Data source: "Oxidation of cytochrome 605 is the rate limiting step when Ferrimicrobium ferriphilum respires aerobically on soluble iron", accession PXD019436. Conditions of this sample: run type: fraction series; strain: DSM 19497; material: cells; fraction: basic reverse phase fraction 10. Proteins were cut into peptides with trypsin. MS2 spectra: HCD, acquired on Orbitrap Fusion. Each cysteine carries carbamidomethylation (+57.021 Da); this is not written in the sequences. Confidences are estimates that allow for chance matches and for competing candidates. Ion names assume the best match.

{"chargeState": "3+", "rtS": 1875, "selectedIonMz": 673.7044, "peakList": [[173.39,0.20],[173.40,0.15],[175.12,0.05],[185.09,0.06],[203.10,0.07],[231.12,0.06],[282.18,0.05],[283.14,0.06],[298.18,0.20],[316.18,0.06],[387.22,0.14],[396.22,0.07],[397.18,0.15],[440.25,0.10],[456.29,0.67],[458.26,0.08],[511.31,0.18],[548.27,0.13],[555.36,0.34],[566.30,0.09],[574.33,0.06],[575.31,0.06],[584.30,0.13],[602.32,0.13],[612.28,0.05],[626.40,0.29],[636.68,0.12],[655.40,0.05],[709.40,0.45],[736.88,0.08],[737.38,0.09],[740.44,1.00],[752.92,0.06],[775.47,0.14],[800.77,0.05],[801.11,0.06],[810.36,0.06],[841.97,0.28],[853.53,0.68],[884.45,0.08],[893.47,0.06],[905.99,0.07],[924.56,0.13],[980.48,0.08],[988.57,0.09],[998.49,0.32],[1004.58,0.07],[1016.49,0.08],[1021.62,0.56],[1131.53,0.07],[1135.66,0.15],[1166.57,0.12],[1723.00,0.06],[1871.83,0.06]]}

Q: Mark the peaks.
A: 175.12 -> y(1) | 185.09 -> b(2)-H2O | 203.10 -> b(2) | 282.18 -> int(PAI) | 283.14 -> int(PGQ) | 298.18 -> b(3)-H2O | 387.22 -> b(4) | 396.22 -> int(NPAI) | 397.18 -> int(PGQN) | 440.25 -> b(5)-H2O | 456.29 -> y(4) | 458.26 -> b(5) | 511.31 -> y(10)^2+ | 555.36 -> y(5) | 584.30 -> b(7)-H2O | 602.32 -> b(7) | 626.40 -> y(6) | 709.40 -> y(14)^2+ | 740.44 -> y(7) | 752.92 -> y(15)^2+ | 853.53 -> y(8) | 884.45 -> b(10) | 924.56 -> y(9) | 980.48 -> b(11)-H2O | 998.49 -> b(11) | 1021.62 -> y(10) | 1135.66 -> y(11)

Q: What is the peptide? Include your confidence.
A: TTLAAGSPGQNPAINAVPAIR 99%

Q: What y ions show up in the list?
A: y1, y4, y5, y6, y7, y8, y9, y10, y11, y14 and y15.

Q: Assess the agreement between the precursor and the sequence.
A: Calculation gives m/z 673.7042, hence an error of +0.2 ppm.

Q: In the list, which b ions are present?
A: b2, b4, b5, b7, b10 and b11.